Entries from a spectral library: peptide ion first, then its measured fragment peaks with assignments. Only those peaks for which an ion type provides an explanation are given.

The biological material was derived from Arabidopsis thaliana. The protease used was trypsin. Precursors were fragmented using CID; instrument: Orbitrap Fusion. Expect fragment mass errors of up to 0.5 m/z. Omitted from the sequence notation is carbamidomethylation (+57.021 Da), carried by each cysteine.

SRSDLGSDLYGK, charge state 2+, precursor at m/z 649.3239
204.2	136	y(2)
367.1	316	y(3)
446.2	449	b(4)
480.2	403	y(4)
596.7	73	y(11)-H2O^2
640.3	756	precursor-H2O^2
818.4	999	b(8)
819.3	206	b(8) iso1
852.4	238	y(8)
931.5	688	b(9)
932.7	163	b(9) iso1
1054.5	74	y(10)
1094.6	593	b(10)
1095.6	201	b(10) iso1
1151.6	175	b(11)
Confidence in the match: 0.99